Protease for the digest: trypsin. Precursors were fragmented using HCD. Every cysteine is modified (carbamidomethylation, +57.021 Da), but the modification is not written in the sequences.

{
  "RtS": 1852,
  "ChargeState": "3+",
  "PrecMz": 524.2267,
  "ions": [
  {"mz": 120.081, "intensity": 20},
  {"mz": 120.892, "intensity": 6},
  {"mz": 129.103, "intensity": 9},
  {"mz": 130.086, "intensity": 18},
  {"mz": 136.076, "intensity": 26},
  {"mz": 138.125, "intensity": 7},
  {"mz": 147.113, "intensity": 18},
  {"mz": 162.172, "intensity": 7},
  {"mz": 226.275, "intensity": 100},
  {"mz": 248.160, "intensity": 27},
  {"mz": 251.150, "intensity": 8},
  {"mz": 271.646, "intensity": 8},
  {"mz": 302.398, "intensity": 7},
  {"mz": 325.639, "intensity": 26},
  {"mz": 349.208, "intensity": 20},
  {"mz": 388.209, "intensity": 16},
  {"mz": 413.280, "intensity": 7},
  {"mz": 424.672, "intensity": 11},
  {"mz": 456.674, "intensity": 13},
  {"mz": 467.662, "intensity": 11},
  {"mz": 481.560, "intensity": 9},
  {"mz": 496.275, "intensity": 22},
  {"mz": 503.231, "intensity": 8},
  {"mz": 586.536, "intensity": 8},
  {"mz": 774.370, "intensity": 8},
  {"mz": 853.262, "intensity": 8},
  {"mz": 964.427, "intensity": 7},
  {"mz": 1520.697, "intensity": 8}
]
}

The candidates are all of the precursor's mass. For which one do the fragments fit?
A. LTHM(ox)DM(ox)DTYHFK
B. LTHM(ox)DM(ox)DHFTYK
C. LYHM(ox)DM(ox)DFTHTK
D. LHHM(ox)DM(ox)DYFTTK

The answer is D. Tally of matched b and y ions: 1 for A, 1 for B, 2 for C and 9 for D.

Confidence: confident, 99%
Marked peaks: 120.08: imm. F, 129.10: y1-H2O, 130.09: y1-NH3, 136.08: imm. Y, 147.11: y1, 248.16: y2, 251.15: b2, 325.64: b5^2, 349.21: y3, 388.21: b3, 456.67: b7^2, 496.28: y4, 774.37: y6